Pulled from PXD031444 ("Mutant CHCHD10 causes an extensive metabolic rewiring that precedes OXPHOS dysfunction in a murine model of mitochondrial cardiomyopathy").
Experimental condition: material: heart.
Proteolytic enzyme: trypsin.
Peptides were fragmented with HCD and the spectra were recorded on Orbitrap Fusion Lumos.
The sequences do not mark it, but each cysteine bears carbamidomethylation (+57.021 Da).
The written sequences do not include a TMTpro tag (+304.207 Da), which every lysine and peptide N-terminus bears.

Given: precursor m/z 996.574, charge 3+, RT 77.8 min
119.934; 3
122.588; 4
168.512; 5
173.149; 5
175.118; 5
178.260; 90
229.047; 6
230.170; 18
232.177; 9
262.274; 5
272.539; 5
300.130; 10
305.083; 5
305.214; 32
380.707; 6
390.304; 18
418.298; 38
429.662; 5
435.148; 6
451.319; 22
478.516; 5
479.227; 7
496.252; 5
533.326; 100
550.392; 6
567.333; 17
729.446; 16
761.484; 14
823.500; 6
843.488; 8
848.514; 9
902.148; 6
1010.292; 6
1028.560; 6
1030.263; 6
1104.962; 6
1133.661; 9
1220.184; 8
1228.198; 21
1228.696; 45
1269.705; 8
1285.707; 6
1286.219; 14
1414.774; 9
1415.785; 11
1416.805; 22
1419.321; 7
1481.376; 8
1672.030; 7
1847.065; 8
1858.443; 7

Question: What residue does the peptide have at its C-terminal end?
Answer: Residue: lysine (K).

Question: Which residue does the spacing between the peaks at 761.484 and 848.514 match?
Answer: A gap of 87.030 fits serine (S), residue mass 87.032.

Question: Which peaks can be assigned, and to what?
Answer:
- 300.130: internal NGQ
- 305.214: whole tag
- 390.304: a1
- 418.298: b1
- 451.319: y1
- 496.252: internal PVNGQ
- 533.326: b2
- 550.392: y2
- 567.333: y7^2+
- 729.446: b4
- 761.484: y4
- 843.488: b5
- 848.514: y5
- 1028.560: b7
- 1133.661: y7
- 1228.198: y20^2+
- 1228.696: y20^2+ isotope
- 1285.707: y21^2+
- 1286.219: y21^2+ isotope
- 1847.065: y14

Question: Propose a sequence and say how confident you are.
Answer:
1. IDPVNGQITTIAVLDRESPNVK: very high

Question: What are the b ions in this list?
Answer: b1, b2, b4, b5 and b7.